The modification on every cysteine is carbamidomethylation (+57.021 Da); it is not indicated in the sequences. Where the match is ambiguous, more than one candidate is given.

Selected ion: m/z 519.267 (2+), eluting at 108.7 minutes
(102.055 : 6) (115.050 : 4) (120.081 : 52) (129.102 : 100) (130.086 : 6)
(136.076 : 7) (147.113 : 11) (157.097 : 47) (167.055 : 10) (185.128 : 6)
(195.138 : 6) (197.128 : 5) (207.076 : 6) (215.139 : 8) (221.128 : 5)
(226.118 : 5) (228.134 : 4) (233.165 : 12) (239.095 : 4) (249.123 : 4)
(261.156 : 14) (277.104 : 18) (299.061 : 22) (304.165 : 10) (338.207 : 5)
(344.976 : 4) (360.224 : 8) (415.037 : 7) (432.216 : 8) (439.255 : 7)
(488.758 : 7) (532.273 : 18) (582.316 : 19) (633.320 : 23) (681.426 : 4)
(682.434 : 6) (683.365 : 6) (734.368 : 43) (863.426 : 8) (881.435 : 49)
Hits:
* [+43.0058]-IFTTGDVNK (99%)
PTMs: carbamylation on the N-terminus
Formula: C45H72N12O16
Intensity explained: 68%
Backbone bonds with an ion: 7 of 8
Protein match: Mitochondrial adenyl nucleotide antiporter SLC25A24 (SLC25A24, Q6NUK1)
Location: 63-71
Taxon: Homo sapiens
Measured neutral mass: 1036.519 Da
Stretches of unproven order: G5-D6
Fragment ions: Imm-F 120.081, a1 129.102, y1-NH3 130.086, y1 147.113, b1 157.097, int. FT-CO 221.128, int. FT 249.123, y2 261.156, b2 304.165, y3 360.224, y8-H2O^2 432.216, y5 532.273, y6 633.320, y7 734.368, y8-H2O 863.426, y8 881.435

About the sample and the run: Organism(s): Homo sapiens. Sample conditions: material: cells; strain: 143B.TK- and its rho0 derivative (mixed); method: SILAC labelling, Q Exactive; silac mix: rho0 cells versus parental 143B.TK- cells. The digesting enzyme was trypsin. These are HCD spectra.